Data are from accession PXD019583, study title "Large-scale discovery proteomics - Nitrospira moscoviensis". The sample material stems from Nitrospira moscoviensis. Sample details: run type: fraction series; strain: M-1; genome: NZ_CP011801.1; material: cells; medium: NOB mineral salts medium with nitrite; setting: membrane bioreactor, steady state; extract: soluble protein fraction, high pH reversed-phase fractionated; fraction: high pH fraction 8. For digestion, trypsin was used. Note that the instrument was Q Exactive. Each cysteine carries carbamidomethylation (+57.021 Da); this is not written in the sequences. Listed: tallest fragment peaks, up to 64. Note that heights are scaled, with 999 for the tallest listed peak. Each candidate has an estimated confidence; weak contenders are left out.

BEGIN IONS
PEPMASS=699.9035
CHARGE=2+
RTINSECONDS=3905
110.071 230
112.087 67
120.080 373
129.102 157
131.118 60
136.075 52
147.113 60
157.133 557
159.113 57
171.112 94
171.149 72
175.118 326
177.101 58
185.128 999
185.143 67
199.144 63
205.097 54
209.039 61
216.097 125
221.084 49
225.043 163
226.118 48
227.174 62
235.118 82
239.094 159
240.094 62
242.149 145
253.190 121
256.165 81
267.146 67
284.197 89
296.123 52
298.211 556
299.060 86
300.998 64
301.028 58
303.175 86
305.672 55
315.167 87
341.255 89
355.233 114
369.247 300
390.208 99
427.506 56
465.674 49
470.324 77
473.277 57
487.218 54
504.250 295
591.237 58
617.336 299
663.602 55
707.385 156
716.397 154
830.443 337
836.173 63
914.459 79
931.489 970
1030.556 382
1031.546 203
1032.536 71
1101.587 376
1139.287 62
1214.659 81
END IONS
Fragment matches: 112.087 R-NH3 immonium, 157.133 a2, 171.112 internal AV, 175.118 y1, 185.128 b2, 216.097 internal TN, 227.174 internal LL, 284.197 internal LAV, 298.211 b3, 303.175 y2, 341.255 a4, 369.247 b4, 390.208 y3, 487.218 y4-NH3, 504.250 y4, 617.336 y5, 716.397 y6, 830.443 y7, 914.459 y8-NH3, 931.489 y8, 1030.556 y9, 1101.587 y10
Peptide: ALLAVTNVLNSQR, 99%
Theoretical neutral mass: 1397.7991 Da
Matched intensity: 62%
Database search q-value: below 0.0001
Protein's organism: Nitrospira moscoviensis
Neutral mass: 1397.792 Da